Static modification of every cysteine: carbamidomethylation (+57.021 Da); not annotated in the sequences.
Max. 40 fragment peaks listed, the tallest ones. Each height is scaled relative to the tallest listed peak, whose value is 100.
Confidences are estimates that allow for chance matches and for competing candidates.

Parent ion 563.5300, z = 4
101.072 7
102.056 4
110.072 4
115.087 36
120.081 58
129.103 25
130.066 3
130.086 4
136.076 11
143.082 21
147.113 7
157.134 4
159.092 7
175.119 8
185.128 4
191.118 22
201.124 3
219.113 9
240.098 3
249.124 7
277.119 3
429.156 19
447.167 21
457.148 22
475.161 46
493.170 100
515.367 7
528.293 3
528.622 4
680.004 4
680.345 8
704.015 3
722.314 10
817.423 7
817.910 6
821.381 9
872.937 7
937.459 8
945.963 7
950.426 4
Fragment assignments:
  147.113 y1
  722.314 y6
  821.381 y7
  950.426 y8
  817.423 y13++
  680.004 y16+++
  143.082 b2
  129.103 y1-H2O
  130.086 y1-NH3
  872.937 y14-NH3++
  937.459 y15-NH3++
  115.087 a2
  475.161 int AQDC
  101.072 imm Q
  102.056 imm E
  120.081 imm F
  159.092 imm W
  680.345 y16+++ isotope
Best match: AAAFEQLQKWKEVAQDCTK
How sure: very likely, 90%
Competing matches: none close
Molecular formula: C99H155N27O31S
Monoisotopic mass: 2250.1103 Da
Protein match: Mitochondrial import receptor subunit TOM70 (TOMM70, O94826)
Location: 160-178

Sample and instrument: organism=Homo sapiens. Recorded for this sample: material: peripheral blood mononuclear cells; treatment: inflammatory stimulation plus dexamethasone; extract: cytoplasmic proteins. Digestion enzyme: trypsin. Peptides were fragmented with HCD.